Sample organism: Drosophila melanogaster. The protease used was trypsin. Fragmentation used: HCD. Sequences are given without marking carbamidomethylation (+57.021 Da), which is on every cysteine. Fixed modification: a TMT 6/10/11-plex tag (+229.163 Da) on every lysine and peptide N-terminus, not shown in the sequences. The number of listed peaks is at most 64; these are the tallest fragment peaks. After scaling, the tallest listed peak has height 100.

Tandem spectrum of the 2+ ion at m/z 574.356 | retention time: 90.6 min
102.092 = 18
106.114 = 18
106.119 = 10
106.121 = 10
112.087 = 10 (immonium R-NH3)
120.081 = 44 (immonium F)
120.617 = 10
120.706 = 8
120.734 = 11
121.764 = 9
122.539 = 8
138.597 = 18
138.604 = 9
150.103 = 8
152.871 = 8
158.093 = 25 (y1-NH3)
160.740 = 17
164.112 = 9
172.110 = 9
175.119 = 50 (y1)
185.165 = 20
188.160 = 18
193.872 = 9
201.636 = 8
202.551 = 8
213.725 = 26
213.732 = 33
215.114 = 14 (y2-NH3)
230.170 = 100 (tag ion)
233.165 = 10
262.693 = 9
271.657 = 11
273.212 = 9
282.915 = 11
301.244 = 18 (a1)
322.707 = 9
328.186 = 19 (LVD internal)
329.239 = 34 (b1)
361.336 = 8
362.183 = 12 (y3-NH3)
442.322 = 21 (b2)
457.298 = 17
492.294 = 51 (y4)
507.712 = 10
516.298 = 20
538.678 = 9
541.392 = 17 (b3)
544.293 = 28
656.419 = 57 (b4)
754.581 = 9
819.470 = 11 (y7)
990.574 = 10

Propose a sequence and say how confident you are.
VLVDIFGR - 0.95

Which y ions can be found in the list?
y1, y4 and y7.

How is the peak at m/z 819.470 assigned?
m/z 819.470 is due to y7, that is, the last 7 residues (LVDIFGR), charge 1+.